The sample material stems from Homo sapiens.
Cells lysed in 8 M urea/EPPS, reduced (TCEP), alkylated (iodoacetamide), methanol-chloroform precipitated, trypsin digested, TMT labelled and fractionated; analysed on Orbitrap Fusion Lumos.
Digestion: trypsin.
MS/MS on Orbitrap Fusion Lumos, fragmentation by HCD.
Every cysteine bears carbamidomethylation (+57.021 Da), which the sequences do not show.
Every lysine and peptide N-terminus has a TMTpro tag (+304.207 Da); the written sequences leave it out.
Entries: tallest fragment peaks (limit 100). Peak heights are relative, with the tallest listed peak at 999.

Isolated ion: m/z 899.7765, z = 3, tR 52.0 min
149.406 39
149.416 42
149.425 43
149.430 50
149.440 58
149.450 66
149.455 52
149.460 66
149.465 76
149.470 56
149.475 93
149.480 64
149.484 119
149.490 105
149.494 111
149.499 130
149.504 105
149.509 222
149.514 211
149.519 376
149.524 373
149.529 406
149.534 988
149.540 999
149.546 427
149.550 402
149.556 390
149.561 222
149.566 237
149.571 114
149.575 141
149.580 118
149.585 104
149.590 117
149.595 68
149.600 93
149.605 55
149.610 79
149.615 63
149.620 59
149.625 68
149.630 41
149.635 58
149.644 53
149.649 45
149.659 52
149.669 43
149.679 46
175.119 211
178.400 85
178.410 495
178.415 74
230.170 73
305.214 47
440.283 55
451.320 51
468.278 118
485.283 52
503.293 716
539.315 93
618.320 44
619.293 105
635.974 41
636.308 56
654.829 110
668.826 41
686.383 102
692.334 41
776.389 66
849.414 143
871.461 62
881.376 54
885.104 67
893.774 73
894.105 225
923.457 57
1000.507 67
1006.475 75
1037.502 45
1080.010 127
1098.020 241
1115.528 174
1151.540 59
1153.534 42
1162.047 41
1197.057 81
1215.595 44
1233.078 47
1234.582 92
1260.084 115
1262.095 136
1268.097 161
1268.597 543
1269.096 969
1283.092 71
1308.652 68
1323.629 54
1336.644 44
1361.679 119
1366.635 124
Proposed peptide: unidentified
Neutral mass: 2696.308 Da